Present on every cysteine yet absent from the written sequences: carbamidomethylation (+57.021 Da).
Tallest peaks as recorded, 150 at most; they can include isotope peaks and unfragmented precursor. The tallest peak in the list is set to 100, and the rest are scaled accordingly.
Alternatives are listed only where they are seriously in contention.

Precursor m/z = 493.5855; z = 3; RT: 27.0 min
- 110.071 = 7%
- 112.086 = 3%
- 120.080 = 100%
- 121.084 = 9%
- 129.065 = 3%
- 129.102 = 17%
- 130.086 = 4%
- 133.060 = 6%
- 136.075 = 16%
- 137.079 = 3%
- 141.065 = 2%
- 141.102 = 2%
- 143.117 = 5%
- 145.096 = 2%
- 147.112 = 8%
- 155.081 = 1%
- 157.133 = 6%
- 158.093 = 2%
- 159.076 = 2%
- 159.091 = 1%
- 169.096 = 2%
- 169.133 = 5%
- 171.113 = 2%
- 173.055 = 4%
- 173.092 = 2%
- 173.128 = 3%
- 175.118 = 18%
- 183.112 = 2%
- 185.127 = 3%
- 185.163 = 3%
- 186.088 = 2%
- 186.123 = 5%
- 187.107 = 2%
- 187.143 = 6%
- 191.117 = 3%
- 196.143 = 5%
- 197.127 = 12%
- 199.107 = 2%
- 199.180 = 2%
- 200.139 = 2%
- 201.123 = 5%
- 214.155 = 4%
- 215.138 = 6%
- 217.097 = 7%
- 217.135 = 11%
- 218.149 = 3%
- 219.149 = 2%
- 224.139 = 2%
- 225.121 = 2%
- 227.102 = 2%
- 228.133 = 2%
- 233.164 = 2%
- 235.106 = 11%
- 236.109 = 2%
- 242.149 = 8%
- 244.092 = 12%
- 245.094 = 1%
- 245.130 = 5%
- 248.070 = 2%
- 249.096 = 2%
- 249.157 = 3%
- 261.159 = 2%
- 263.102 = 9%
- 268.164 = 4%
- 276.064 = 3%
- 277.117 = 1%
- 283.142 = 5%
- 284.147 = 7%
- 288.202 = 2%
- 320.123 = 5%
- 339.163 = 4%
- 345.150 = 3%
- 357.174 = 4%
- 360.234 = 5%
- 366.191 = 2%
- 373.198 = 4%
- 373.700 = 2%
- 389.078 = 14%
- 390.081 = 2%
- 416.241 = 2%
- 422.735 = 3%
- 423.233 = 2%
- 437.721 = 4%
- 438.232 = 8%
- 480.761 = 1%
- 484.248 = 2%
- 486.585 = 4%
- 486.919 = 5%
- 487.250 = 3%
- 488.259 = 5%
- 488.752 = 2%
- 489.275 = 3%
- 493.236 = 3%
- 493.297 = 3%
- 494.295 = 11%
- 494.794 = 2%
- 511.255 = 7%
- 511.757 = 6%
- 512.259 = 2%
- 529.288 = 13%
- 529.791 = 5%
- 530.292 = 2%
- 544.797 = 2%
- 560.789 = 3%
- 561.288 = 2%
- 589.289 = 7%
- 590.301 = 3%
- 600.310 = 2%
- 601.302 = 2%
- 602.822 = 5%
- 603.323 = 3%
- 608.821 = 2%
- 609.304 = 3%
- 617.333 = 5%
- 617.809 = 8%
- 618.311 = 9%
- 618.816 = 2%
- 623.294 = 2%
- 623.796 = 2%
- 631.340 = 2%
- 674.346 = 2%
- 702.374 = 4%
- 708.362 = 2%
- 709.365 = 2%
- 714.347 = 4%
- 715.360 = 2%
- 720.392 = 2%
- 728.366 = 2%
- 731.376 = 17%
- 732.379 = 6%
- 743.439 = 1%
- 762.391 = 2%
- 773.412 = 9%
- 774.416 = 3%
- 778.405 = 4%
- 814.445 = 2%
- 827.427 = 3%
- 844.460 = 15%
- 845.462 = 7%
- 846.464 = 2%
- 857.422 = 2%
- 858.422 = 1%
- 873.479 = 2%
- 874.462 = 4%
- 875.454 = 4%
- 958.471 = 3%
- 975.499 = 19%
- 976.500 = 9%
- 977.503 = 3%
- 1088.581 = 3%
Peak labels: [(175.118, "y1"), (360.234, "y3"), (489.275, "y4"), (617.333, "y5"), (731.376, "y6"), (366.191, "y6²⁺"), (844.460, "y7"), (422.735, "y7²⁺"), (975.499, "y8"), (488.259, "y8²⁺"), (1088.581, "y9"), (544.797, "y9²⁺"), (608.821, "y11²⁺"), (263.102, "b2"), (320.123, "b3"), (158.093, "y1-NH3"), (600.310, "y5-NH3"), (714.347, "y6-NH3"), (827.427, "y7-NH3"), (958.471, "y8-NH3"), (235.106, "a2"), (242.149, "internal GAI"), (244.092, "internal DGA"), (357.174, "internal DGAI"), (112.086, "Imm-R-NH3"), (120.080, "Imm-F"), (121.084, "Imm-F+i"), (236.109, "a2+i"), (245.094, "internal DGA+i"), (423.233, "y7²⁺+i"), (732.379, "y6+i"), (845.462, "y7+i"), (846.464, "y7+2i"), (976.500, "y8+i"), (977.503, "y8+2i")]
Leading candidate: FDGAIMLNQEGKR
Estimated confidence: 0.99
Other possibilities: none
Chemical formula: C63H103N19O20S
Monoisotopic mass: 1477.7347 Da
Precursor error: -0.1 ppm
Intensity explained: 41%
Measured neutral mass: 1477.735 Da
Order taken from the database: F1-D2, G11-K12

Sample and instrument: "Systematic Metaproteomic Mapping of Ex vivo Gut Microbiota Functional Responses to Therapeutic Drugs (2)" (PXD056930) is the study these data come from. Proteolysis: trypsin. Fragmentation was carried out by HCD, with Orbitrap Exploris 480 as the instrument.